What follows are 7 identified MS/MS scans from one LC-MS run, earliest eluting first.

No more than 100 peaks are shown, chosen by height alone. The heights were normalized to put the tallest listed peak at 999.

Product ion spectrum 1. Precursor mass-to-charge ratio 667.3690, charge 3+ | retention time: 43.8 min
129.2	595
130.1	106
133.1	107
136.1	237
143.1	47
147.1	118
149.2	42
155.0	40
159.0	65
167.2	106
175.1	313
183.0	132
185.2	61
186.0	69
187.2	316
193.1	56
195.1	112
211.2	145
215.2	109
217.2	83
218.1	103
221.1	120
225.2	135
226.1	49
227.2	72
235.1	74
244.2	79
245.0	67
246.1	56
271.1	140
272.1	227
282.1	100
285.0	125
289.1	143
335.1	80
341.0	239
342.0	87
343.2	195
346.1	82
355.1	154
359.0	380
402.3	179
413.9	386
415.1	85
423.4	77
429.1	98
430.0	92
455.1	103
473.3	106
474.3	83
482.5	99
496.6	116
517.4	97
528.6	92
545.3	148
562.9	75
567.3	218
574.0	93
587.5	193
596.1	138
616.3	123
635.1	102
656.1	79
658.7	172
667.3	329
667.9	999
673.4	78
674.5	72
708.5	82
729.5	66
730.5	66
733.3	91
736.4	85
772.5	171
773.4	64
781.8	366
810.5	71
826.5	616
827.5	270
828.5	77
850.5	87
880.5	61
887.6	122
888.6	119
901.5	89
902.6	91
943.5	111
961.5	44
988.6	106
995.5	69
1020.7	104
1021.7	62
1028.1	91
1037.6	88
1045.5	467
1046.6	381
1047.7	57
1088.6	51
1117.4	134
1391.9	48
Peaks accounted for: 175.1: y_1 +R, 402.3: y_3 +KV, 517.4: y_4 +D, 616.3: y_5 +V, 729.5: y_6 +L, 826.5: y_7 +P, 413.9: y_7++, 1020.7: y_9 +GH, 341.0: y_9+++, 567.3: y_10++ +L, 1391.9: y_12 +EE, 781.8: y_14++ +GI, 215.2: b_2 +TL, 1037.6: b_10, 587.5: b_11++ +H, 187.2: a_2, 827.5: y_7 isotope, 1021.7: y_9 isotope
Putative peptide: TLSHGIEELGHPLVDKVR (99%)
Elemental formula: C88H146N26O27; Share of listed intensity explained: 26%; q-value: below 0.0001

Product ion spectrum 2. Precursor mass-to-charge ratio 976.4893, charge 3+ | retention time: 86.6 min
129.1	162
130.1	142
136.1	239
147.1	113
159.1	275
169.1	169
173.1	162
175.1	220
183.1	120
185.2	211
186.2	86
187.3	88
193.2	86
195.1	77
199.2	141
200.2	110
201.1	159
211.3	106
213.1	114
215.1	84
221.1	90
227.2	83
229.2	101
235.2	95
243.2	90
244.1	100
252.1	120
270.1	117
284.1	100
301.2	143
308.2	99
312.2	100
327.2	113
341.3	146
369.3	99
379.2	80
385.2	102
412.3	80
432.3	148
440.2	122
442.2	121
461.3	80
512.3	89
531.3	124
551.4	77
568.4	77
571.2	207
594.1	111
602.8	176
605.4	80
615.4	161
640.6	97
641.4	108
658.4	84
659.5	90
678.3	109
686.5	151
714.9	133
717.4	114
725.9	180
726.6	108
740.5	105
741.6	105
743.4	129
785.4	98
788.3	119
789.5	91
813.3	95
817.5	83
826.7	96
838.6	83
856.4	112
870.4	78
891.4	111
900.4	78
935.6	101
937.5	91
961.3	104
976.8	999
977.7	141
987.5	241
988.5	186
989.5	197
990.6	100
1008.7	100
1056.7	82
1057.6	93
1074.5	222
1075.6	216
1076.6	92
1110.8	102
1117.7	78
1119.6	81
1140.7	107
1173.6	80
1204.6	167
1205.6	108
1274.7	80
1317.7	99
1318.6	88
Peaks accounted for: 175.1: y_1 +R, 432.3: y_3 +WA, 987.5: y_8, 1074.5: y_9 +S, 1173.6: y_10 +V, 1274.7: y_11 +T, 301.2: b_3 +SGR, 1204.6: b_12, 602.8: b_12++, 1317.7: b_13 +L, 659.5: b_13++, 743.4: b_15++ +PA, 1140.7: b_23++, 1056.7: y_9-H2O, 1057.6: b_11-H2O or y_9-NH3, 136.1: Imm-Y, 159.1: Imm-W, 1205.6: b_12 isotope, 1318.6: b_13 isotope
Putative peptide: SGRPLEYGAGSELPAPATVSPELTDWAR (99%)
Elemental formula: C129H199N35O43; Share of listed intensity explained: 22%; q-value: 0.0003

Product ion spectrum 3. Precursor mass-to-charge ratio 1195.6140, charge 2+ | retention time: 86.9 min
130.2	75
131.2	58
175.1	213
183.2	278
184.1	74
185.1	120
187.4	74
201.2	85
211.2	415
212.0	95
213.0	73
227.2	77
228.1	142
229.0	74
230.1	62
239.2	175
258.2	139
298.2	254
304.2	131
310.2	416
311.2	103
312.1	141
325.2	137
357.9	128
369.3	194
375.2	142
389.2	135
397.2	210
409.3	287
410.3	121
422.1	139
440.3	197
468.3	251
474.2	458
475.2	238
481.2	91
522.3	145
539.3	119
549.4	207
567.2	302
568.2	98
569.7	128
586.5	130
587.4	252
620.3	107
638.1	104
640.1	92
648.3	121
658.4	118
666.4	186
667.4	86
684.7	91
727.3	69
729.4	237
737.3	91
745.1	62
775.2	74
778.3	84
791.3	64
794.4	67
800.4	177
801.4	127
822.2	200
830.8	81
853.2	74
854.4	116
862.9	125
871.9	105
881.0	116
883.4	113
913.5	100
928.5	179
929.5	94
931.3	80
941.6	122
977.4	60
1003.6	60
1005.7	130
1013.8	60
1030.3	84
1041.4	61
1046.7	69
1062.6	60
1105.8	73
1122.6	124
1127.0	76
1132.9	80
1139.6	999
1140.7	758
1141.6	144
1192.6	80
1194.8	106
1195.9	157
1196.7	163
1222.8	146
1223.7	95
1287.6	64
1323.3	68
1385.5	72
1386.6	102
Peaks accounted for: 175.1: y_1 +R, 304.2: y_2 +E, 474.2: y_4 +GL, 587.4: y_5 +I, 658.4: y_6 +A, 729.4: y_7 +A, 800.4: y_8 +A, 928.5: y_10 +GA, 1139.6: y_12 +PN, 862.9: y_16++, 258.2: b_3 +AVS, 468.3: b_5 +PL, 567.2: b_6 +V, 666.4: b_7 +V, 794.4: b_8 +Q, 941.6: b_9 +M[+15.9949], 549.4: b_6-H2O, 440.3: a_5, 539.3: a_6, 913.5: a_9, 568.2: b_6 isotope, 667.4: b_7 isotope, 929.5: y_10 isotope, 1140.7: y_12 isotope
Putative peptide: AVSPLVVQM[+15.9949]YM[+15.9949]PNGAAAAIGLER (99%)
Elemental formula: C104H172N28O32S2; Share of listed intensity explained: 38%; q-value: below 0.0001

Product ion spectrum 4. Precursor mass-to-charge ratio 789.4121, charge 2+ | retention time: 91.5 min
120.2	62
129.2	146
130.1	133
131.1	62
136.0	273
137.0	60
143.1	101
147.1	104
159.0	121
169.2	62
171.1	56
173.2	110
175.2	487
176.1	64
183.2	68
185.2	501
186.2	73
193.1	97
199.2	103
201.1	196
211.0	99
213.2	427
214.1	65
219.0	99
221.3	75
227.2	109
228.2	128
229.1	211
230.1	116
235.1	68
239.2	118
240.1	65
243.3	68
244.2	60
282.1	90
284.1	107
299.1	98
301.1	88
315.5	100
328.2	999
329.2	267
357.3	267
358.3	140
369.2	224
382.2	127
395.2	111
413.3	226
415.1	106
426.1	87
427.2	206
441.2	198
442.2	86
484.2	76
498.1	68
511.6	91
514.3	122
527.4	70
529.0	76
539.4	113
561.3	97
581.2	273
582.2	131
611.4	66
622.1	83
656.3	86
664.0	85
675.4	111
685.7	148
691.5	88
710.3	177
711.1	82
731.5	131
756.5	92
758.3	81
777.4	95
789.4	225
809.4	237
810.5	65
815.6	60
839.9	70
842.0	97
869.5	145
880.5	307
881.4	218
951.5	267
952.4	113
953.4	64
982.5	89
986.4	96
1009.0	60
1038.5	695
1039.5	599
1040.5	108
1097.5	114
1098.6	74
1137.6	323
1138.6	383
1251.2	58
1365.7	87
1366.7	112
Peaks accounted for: 175.2: y_1 +R, 581.2: y_5, 710.3: y_6 +E, 809.4: y_7 +V, 880.5: y_8 +A, 951.5: y_9 +A, 1038.5: y_10 +S, 1137.6: y_11 +V, 1365.7: y_13 +DI, 213.2: b_2 +VL, 328.2: b_3 +D, 185.2: a_2, 413.3: a_4, 441.2: b_4 or y_8++, 136.0: Imm-Y, 582.2: y_5 isotope, 810.5: y_7 isotope, 881.4: y_8 isotope, 952.4: y_9 isotope
Putative peptide: VLDIVSAAVEYGADR (99%)
Elemental formula: C69H112N18O24; Share of listed intensity explained: 39%; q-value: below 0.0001

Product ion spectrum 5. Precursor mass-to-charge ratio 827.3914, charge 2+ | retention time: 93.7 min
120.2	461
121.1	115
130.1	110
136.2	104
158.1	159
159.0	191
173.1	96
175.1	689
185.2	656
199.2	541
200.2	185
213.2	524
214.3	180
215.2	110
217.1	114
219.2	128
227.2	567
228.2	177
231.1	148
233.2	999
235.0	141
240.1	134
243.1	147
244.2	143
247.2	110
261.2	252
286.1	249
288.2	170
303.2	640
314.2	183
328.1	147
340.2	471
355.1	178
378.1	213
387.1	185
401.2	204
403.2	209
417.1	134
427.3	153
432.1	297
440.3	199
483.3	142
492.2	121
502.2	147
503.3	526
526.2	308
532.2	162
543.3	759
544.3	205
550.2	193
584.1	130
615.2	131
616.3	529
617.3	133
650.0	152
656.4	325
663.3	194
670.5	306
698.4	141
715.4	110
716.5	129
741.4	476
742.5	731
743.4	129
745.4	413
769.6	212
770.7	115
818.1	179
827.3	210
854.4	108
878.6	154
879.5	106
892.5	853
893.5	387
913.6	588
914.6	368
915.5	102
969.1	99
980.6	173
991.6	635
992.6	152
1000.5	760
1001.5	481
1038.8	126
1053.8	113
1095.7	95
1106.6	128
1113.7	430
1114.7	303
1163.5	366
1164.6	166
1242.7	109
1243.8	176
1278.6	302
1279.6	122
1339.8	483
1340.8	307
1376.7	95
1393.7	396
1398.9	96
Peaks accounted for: 175.1: y_1 +R, 303.2: y_2 +Q, 432.1: y_3 +E, 503.3: y_4 +A, 616.3: y_5 +I, 745.4: y_6 +E, 892.5: y_7 +F, 991.6: y_8 +V, 1106.6: y_9 +D, 1163.5: y_10 +G, 1278.6: y_11 +D, 1393.7: y_12 +D, 261.2: b_2 +IF, 663.3: b_6, 158.1: y_1-NH3, 286.1: y_2-NH3, 243.1: b_2-H2O, 233.2: a_2, 120.2: Imm-F, 617.3: y_5 isotope, 893.5: y_7 isotope, 992.6: y_8 isotope, 1164.6: y_10 isotope, 1279.6: y_11 isotope
Putative peptide: IFDDGDVFEIAEQR (99%)
Elemental formula: C73H108N18O26; Share of listed intensity explained: 34%; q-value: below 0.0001

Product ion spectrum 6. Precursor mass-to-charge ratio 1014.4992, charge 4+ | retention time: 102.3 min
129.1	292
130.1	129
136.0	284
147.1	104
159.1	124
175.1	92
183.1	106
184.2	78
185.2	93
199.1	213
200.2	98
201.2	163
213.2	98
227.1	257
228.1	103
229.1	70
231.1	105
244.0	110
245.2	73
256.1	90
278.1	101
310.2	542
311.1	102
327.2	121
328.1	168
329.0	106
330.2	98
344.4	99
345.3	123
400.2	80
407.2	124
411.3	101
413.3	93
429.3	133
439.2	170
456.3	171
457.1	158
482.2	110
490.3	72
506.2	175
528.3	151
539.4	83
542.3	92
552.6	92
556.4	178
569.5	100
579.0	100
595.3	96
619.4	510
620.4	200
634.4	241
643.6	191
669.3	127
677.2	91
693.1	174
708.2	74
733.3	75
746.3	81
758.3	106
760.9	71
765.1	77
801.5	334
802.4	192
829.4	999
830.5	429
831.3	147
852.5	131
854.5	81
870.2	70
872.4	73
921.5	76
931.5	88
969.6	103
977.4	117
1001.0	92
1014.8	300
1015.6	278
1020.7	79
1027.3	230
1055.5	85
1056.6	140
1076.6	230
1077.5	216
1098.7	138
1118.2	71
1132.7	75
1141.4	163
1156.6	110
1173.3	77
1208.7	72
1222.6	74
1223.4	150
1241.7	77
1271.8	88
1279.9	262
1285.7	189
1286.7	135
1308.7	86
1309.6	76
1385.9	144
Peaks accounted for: 147.1: y_1 +K, 310.2: y_2 +Y, 213.2: y_3++ +D, 482.2: y_4 +G, 595.3: y_5 +L, 758.3: y_6 +Y, 921.5: y_7 +Y, 1027.3: y_17++, 1076.6: y_18++ +V, 1141.4: y_19++ +E, 1279.9: y_21++ +NY, 1385.9: y_23++ +VI, 256.1: b_2 +VR, 327.2: b_3 +A, 456.3: b_4 +E, 619.4: b_5 +Y, 829.4: b_7 +PL, 1055.5: b_9 +PE, 528.3: b_9++, 1156.6: b_10 +T, 579.0: b_10++, 1285.7: b_11 +E, 643.6: b_11++, 693.1: b_12++ +V, 407.2: y_3-H2O, 801.5: a_7, 136.0: Imm-Y, 159.1: Imm-W, 620.4: b_5 isotope, 830.5: b_7 isotope, 1286.7: b_11 isotope
Putative peptide: VRAEYPLPETEVINYEVVTDKPWSGFNYYLGDYK (99%)
Elemental formula: C190H272N42O57; Share of listed intensity explained: 45%; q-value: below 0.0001

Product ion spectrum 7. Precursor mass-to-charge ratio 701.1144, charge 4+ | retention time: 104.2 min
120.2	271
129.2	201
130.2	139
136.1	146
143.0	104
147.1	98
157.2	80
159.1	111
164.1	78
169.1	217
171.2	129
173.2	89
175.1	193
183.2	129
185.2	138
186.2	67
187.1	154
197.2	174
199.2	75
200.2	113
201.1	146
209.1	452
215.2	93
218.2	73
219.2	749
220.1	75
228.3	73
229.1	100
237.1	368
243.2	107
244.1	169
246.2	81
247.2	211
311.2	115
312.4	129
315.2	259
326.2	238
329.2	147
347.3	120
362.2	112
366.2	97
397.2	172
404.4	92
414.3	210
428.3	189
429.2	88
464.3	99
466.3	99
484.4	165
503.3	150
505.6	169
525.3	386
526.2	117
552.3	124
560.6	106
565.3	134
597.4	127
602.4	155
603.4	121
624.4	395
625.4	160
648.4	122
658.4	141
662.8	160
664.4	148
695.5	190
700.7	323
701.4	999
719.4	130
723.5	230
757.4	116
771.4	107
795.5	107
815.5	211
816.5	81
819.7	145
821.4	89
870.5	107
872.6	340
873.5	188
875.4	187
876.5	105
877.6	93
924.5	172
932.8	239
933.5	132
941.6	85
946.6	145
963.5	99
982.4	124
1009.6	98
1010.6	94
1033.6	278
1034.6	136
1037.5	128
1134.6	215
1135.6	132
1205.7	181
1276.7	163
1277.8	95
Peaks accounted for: 147.1: y_1 +K, 246.2: y_2 +V, 347.3: y_3 +T, 484.4: y_4 +H, 597.4: y_5 +L, 875.4: y_7 +YD, 946.6: y_8 +A, 1033.6: y_9 +S, 1134.6: y_10 +T, 1205.7: y_11 +A, 1276.7: y_12 +A, 247.2: b_2 +FV, 771.4: b_7, 870.5: b_8 +V, 129.2: y_1-H2O, 329.2: y_3-H2O, 466.3: y_4-H2O, 872.6: y_16-H2O++, 326.2: b_3-H2O, 219.2: a_2, 229.1: b_2-H2O or y_2-NH3, 120.2: Imm-F, 136.1: Imm-Y, 876.5: y_7 isotope, 1034.6: y_9 isotope, 1135.6: y_10 isotope, 1277.8: y_12 isotope
Putative peptide: FVPVEAQVVADQIEAATSAYDLHTVK (99%)
Elemental formula: C126H197N31O41; Share of listed intensity explained: 30%; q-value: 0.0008

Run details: The sample was sourced from Mycolicibacterium smegmatis. Conditions of this sample: material: whole cells; medium: Middlebrook 7H9; time: mid-exponential phase (OD600 0.8); genotype: nagA deletion mutant. The sample was digested using trypsin. Source instrument: Orbitrap Fusion. The fragment scans are low resolution (about ±0.5 m/z).